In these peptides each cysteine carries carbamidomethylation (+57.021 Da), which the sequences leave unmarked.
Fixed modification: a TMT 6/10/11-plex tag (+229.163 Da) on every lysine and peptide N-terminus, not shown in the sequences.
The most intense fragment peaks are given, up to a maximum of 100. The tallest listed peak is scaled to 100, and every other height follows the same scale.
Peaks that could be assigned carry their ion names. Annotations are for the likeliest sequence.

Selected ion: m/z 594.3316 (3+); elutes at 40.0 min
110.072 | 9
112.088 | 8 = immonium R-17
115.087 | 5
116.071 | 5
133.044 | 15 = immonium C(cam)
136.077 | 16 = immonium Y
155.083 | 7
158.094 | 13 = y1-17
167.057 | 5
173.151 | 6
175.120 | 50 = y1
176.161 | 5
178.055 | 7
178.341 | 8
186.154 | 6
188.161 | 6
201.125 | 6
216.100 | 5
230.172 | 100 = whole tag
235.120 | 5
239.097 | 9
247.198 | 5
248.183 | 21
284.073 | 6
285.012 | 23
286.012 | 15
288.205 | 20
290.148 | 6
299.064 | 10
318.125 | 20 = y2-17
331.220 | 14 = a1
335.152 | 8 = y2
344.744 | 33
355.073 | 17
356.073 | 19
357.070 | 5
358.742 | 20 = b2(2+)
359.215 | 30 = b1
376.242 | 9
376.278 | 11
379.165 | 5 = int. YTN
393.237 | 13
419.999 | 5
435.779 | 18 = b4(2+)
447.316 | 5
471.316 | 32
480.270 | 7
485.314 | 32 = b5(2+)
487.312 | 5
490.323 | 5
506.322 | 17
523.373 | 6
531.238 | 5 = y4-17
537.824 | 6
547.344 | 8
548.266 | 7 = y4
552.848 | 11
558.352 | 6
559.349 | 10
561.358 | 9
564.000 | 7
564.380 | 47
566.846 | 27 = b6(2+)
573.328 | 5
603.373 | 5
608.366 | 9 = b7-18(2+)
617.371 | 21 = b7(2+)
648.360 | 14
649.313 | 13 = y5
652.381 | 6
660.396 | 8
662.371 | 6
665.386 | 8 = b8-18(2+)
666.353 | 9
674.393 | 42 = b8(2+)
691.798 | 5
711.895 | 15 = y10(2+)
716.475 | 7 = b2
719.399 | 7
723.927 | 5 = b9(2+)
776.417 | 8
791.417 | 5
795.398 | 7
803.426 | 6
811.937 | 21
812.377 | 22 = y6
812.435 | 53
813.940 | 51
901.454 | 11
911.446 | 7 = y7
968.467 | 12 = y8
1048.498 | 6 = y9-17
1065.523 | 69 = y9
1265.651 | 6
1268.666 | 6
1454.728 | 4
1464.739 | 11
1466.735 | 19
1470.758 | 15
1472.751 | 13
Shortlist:
- EKPGVYTNVCR (very strong, 99%)
Modifications: only the fixed ones
Elemental formula: C72[13C]8H131N19[15N]2O22S
Monoisotopic mass: 1779.9707 Da
Mass error: +1.3 ppm
Share of listed intensity explained: 44%
Backbone bonds with an ion: 10 of 10
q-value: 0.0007
Source protein: Kallikrein-6 (KLK6, Q92876)
Protein's organism: Homo sapiens
Precursor neutral mass: 1779.973 Da

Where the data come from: The study covers Homo sapiens and Rattus norvegicus. The enzyme used for digestion was trypsin. The fragmentation method was HCD, and the measurements were made on Orbitrap Fusion Lumos.